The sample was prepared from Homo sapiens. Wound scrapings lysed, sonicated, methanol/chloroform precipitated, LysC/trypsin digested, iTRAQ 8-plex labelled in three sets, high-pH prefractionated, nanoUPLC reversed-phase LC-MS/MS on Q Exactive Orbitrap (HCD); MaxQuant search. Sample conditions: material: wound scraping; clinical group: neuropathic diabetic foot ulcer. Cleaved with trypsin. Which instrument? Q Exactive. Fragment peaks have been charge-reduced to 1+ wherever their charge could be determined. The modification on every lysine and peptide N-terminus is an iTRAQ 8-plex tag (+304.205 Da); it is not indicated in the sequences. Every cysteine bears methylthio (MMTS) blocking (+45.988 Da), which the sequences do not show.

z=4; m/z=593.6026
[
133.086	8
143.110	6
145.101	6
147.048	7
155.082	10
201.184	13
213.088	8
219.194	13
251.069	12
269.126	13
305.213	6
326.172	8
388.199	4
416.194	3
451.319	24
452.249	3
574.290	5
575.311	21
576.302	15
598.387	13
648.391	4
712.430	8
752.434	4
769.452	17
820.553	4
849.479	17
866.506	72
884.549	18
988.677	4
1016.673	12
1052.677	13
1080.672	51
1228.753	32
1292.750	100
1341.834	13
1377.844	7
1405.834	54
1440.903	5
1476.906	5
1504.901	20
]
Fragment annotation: 155.082 PG internal; 213.088 PD internal; 269.126 PGN internal; 305.213 cleaved tag; 326.172 PDL internal; 416.194 PGNF internal; 451.319 y1+; 452.249 b1+; 598.387 y2+; 712.430 y3+; 769.452 y4+; 820.553 b2-CH4SO+; 849.479 y5-NH3+; 866.506 y5+; 884.549 b2+; 1016.673 b4-CH4SO+; 1052.677 a4+; 1080.672 b4+; 1228.753 b6-CH4SO+; 1292.750 b6+; 1341.834 b7-CH4SO+; 1377.844 a7+; 1405.834 b7+; 1440.903 b8-CH4SO+; 1476.906 a8+; 1504.901 b8+
Proposed peptides:
  M[Oxidation]KPVPDLVPGNFK with an M+1 precursor: 0.98
Elemental formula: C88[13C]21H180N25[15N]3O27S | Bonds covered: 10 of 12 | Protein's organism: Homo sapiens | Neutral mass: 2370.381 Da (M+1 peak) | Order not shown by the fragments: P3-V4, P5-D6